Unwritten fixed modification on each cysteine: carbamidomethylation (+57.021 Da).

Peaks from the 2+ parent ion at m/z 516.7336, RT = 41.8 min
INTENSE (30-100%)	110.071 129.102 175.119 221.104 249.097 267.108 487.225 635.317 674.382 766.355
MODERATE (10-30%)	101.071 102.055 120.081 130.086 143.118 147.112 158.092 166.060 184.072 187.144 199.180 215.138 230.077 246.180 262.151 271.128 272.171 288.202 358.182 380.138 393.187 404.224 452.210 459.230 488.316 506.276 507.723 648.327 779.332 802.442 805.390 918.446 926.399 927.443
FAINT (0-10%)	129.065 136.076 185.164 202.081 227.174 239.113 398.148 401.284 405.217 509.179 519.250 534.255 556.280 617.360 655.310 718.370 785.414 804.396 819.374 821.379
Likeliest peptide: EHMELMSR (99%)
Modifications: none; Formula: C41H69N13O14S2; Theoretical neutral mass: 1031.4528 Da; Protein: Disheveled-associated activator of morphogenesis 2 (Daam2, Q80U19); Location: 454-461; Protein's organism: Mus musculus; Measured neutral mass: 1031.453 Da; Residues the ladder does not order: none
What each peak is: 175.119 [y1], 262.151 [y2], 393.187 [y3], 506.276 [y4], 635.317 [y5], 766.355 [y6], 452.210 [y7++], 267.108 [b2], 398.148 [b3], 158.092 [y1-NH3], 249.097 [b2-H2O], 380.138 [b3-H2O], 509.179 [b4-H2O], 102.055 [a1], 239.113 [a2], 507.723 [parent-H2O++], 110.071 [imm(H)]

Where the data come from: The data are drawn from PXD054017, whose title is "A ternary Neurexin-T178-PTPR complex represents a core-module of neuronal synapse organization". Species listed for the study: Mus musculus and Rattus norvegicus. The enzyme used for digestion was trypsin. Fragmentation = HCD.